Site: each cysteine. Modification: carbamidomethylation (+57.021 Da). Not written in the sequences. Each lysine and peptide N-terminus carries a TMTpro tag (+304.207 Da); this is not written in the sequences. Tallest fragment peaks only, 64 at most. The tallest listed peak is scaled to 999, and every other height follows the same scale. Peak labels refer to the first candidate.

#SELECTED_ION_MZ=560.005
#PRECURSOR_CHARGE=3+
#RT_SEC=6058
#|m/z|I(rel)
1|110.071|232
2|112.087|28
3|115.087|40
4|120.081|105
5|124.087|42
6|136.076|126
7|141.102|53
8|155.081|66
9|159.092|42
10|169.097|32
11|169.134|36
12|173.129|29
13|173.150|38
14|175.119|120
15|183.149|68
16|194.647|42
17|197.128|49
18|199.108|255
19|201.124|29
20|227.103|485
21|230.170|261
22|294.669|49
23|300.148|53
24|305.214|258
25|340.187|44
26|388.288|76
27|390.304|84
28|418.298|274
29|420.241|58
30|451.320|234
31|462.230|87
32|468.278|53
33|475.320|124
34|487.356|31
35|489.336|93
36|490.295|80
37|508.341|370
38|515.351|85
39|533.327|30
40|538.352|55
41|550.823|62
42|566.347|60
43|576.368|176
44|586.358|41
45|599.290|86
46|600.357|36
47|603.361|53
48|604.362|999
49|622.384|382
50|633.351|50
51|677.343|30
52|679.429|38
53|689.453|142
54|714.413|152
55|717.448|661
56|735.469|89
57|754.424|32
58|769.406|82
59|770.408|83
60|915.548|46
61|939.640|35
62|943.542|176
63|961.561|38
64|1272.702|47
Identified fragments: 451.32: y1 | 508.34: y2 | 622.38: y3 | 735.47: y4 | 961.56: y6 | 418.30: b1 | 475.32: b2 | 604.36: b3 | 717.45: b4 | 943.54: b6 | 390.30: a1 | 576.37: a3 | 689.45: a4 | 915.55: a6 | 199.11: PE-CO internal | 227.10: PE internal | 340.19: ELP internal | 305.21: tag ion
Shortlist:
#1 LGELPEINGK (99%)
Modified residues: only the fixed ones; Chemical formula: C63[13C]14H130N14[15N]4O22; Calculated monoisotopic mass: 1676.9958 Da; Bond coverage: 8 of 9; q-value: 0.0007; Protein: Alpha-globin transcription factor CP2 (TFCP2, Q12800); Residues whose order the peaks leave open: P5-E6

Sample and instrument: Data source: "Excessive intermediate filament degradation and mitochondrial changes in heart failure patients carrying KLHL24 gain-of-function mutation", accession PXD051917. The biological source of the sample is Homo sapiens. Peptides were produced with trypsin as the protease. How were the spectra acquired? On Orbitrap Exploris 480, using HCD.